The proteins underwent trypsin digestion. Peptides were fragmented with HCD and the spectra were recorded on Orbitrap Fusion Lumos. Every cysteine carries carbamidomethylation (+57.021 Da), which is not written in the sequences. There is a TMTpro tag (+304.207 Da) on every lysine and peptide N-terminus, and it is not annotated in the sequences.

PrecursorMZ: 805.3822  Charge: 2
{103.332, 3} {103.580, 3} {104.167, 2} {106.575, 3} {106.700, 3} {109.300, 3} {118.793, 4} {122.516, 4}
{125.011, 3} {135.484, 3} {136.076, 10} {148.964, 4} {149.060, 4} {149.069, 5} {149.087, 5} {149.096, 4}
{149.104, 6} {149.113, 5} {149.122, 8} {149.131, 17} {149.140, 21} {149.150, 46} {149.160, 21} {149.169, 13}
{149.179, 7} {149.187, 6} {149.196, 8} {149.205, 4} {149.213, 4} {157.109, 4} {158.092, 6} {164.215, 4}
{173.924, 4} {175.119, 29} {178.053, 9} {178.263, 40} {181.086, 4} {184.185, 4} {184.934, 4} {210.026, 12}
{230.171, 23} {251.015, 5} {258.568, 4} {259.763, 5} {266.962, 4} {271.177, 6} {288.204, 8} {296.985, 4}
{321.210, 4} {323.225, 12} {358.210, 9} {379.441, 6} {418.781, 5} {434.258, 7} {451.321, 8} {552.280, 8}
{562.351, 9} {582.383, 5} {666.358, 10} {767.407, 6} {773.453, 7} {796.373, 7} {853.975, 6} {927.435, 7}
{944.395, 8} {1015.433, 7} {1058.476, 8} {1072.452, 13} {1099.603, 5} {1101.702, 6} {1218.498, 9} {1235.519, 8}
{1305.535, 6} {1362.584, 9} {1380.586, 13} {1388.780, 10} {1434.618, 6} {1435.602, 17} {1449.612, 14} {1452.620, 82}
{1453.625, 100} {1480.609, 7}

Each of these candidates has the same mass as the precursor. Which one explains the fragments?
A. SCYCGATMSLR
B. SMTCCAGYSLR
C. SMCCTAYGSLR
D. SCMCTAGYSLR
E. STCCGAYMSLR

Answer: D
Matched b and y ions: 6 for A, 8 for B, 9 for C, 12 for D and 4 for E.

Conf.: 0.90
Explained peaks: 136.076: Y immonium | 157.109: y1-H2O | 158.092: y1-NH3 | 175.119: y1 | 271.177: y2-NH3 | 288.204: y2 | 358.210: y3-NH3 | 552.280: b2 | 666.358: y6 | 767.407: y7 | 796.373: prec-H2O++ | 927.435: y8 | 944.395: b5 | 1015.433: b6 | 1058.476: y9 | 1072.452: b7 | 1218.498: y10 | 1235.519: b8